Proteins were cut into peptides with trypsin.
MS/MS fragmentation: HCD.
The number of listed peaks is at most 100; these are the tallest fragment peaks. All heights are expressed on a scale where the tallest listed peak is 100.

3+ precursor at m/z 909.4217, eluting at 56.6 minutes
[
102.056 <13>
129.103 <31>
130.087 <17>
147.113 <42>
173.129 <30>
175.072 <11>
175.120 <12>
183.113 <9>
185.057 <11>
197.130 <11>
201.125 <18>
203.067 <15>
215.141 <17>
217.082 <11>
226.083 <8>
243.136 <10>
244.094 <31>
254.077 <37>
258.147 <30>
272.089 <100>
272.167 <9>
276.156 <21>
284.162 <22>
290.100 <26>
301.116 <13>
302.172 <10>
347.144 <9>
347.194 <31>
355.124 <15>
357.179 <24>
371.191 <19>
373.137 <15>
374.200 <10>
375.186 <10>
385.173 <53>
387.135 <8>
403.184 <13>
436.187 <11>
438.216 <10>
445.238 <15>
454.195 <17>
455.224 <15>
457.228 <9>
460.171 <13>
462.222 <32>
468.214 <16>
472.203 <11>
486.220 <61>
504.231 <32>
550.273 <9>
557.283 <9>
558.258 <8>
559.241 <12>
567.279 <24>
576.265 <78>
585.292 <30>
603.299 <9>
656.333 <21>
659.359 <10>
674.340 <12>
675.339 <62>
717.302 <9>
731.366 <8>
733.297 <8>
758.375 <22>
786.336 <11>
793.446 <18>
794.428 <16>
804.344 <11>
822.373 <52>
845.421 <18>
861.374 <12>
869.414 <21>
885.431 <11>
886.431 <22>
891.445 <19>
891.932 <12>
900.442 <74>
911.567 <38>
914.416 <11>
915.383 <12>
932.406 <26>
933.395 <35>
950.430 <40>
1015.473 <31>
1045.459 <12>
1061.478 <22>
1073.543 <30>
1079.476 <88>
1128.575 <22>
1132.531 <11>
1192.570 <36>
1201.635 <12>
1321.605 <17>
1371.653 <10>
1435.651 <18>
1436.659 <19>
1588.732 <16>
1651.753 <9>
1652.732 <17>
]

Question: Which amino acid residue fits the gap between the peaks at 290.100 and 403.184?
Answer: The gap comes to 113.084. The residue that fits is leucine or isoleucine (L/I), residue mass 113.084.

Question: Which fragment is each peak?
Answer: 102.056: imm(E) | 129.103: y1-18 | 130.087: y1-17 | 147.113: y1 | 173.129: internal SI-28 | 175.072: a2 | 183.113: internal SI-18 | 185.057: b2-18 | 197.130: internal IT-18 | 201.125: internal SI | 203.067: b2 | 215.141: internal IT | 217.082: internal SE | 226.083: internal EN-18 | 243.136: internal EI | 244.094: internal EN | 258.147: y2-18 | 272.089: b3-18 | 276.156: y2 | 284.162: internal SIT-18 | 290.100: b3 | 301.116: internal NDA | 302.172: internal SIT | 347.194: y3 | 355.124: internal ENE-18 | 357.179: internal NEI | 371.191: internal IEQ | 373.137: internal ENE | 385.173: b4-18 | 403.184: b4 | 460.171: internal SENE | 462.222: y4 | 486.220: b5-18 | 504.231: b5 | 558.258: y5-18 | 559.241: y5-17 | 576.265: y5 | 585.292: b6-18 | 603.299: b6 | 656.333: b7-18 | 674.340: b7 | 675.339: y6 | 731.366: b8 | 758.375: y7-64 | 822.373: y7 | 886.431: y8-64 | 932.406: y8-18 | 933.395: y8-17 | 950.430: y8 | 1015.473: y9-64 | 1061.478: y9-18 | 1079.476: y9 | 1192.570: y10 | 1321.605: y11 | 1371.653: y12-64 | 1435.651: y12 | 1436.659: y12 M+1

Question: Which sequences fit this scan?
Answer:
* DSSITVAGSSGLSENEIEQM[Oxidation]VNDAEK - almost certain

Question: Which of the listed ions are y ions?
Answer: y1, y2, y3, y4, y5, y6, y7, y8, y9, y10, y11 and y12.

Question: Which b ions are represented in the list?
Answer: b2, b3, b4, b5, b6, b7 and b8.